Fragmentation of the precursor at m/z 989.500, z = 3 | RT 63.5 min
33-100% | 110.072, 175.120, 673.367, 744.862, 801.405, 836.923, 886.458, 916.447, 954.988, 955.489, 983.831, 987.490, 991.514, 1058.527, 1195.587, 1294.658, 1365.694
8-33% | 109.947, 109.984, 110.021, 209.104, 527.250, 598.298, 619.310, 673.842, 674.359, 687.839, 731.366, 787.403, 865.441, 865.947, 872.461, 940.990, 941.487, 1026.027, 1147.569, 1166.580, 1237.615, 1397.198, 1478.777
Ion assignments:
110.07 imm H
175.12 y1+
209.10 internal AH
527.25 b8++
598.30 y12++
619.31 b10++
673.37 y6+
687.84 b11++
744.86 b12++
801.41 b13++
836.92 b14++
865.44 y17++
865.95 y17++ 13C
886.46 b15++
916.45 y9+
954.99 b16++
955.49 b16++ 13C
983.83 parent-NH3+++
987.49 y10+
1026.03 b18++
1058.53 y11+
1147.57 b21++
1166.58 b9+
1195.59 y12+
1237.62 b10+
1294.66 y13+
1365.69 y14+
1478.78 y15+
Match: RYPNQQEHLAHNIAVHAAGADAAIQDR
How sure: 0.99
Mods: none | Formula: C126H196N44O40 | Calculated monoisotopic mass: 2965.4655 Da | Intensity explained: 81% | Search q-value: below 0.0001

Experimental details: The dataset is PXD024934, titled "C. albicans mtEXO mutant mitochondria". The sample was taken from Candida albicans. Sample conditions: material: isolated mitochondria; extract: FASP trypsin digest. Digested with trypsin. The spectra come from LTQ Orbitrap Elite, and fragmentation was by HCD.